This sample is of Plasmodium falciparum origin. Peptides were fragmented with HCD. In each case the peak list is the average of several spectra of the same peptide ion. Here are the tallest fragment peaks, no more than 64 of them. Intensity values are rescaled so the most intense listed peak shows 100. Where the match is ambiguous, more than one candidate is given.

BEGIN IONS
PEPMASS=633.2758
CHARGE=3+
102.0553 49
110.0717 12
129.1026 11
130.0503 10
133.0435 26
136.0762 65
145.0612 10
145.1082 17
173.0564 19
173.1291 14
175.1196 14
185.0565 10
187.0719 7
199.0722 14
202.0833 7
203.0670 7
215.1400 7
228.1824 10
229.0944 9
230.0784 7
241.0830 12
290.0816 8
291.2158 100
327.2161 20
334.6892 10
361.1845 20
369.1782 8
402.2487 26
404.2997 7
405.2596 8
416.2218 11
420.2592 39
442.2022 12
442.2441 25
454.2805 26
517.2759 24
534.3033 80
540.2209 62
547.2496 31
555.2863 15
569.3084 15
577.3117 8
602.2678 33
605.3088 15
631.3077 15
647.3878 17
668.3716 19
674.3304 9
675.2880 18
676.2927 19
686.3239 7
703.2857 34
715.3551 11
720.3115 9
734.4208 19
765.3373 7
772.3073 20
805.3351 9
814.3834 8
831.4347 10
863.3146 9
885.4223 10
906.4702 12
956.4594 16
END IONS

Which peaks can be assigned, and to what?
102.06: imm. E; 133.04: imm. C(cam); 136.08: imm. Y; 145.06: internal GD-CO; 145.11: intact tag; 173.06: internal GD; 185.06: internal DS-H2O; 187.07: internal EG; 203.07: internal DS; 290.08: internal C[+57.0215]E; 291.22: y1; 327.22: b2-H3PO4; 402.25: y2-H2O; 416.22: y6-H2O++; 420.26: y2; 442.24: b3-H3PO4; 517.28: y3-NH3; 534.30: y3; 540.22: b3; 605.31: b4-H3PO4; 647.39: y4; 675.29: a4; 703.29: b4; 734.42: y5; 765.34: b5-H3PO4; 831.43: y6-H2O; 863.31: b5; 906.47: y7

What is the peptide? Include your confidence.
[+144.1021]-S[+79.9663]IDYC[+57.0215]EGDSLNEK[+144.1021] (0.99)

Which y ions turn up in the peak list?
y1, y2, y3, y4, y5 and y7.

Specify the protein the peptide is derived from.
Inositol-3-phosphate synthase 1 (INO1, Q8I3Y8), residues 409 to 421.